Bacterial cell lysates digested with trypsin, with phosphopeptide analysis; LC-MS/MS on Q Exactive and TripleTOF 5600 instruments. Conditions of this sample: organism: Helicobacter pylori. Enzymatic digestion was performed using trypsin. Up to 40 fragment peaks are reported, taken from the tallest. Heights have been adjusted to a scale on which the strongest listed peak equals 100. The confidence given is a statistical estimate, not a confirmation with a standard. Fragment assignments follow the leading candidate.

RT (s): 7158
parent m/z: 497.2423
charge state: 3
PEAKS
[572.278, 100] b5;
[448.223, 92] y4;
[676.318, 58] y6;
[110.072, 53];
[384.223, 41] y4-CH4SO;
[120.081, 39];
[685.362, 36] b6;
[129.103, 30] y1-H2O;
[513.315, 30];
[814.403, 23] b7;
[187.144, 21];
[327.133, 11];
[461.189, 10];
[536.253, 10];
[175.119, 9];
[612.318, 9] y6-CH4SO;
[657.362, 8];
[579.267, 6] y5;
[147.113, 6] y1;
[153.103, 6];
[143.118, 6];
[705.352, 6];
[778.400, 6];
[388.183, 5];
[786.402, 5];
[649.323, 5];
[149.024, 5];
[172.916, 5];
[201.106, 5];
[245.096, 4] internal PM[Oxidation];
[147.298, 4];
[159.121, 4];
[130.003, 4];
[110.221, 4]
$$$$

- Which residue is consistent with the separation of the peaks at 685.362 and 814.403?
  The match is glutamate (E): gap 129.041, residue mass 129.043.

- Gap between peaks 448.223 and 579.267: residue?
  It works out to 131.044, which fits methionine (M) (residue mass 131.040).

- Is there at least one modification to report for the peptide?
  Yes. Modification list: oxidation on M11.

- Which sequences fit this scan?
  ARESQLEPMPM[Oxidation]GK
Posterior probability: 0.98